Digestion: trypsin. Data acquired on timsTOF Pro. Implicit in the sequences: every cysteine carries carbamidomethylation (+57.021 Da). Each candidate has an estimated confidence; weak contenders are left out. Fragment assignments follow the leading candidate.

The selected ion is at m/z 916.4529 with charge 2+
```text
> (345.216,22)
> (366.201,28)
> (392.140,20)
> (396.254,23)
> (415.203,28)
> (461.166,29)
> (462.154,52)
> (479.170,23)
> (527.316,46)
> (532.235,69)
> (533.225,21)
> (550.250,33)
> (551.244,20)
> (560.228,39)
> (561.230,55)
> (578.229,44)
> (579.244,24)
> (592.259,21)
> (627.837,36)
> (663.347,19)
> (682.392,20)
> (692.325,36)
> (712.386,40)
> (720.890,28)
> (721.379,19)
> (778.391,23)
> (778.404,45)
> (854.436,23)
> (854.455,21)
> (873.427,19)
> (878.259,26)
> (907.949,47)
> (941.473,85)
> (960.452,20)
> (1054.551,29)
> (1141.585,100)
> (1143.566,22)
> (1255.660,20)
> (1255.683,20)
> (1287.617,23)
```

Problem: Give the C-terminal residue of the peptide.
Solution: Arginine (R)

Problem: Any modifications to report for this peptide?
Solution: No modifications to list.

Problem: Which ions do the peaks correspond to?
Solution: 1141.585 (y11), 941.473 (y9), 907.949 (precursor-NH3^2+), 527.316 (y5-H2O), 778.404 (y15^2+), 578.229 (b5), 712.386 (y14-NH3^2+), 560.228 (b5-H2O), 627.837 (y12^2+), 461.166 (b4-H2O), 1054.551 (y10), 720.890 (y14^2+), 479.170 (b4), 345.216 (y3), 854.455 (y8), 392.140 (b3), 682.392 (y6), 960.452 (b9-H2O), 873.427 (b8-H2O)

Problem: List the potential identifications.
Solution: FEDSVISLSGDHSIIGR
How sure: 99%

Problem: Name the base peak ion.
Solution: Peak at m/z 1141.585, assigned y11: the last 11 residues (SLSGDHSIIGR), charge 1+.

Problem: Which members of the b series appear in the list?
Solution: b3, b4 and b5.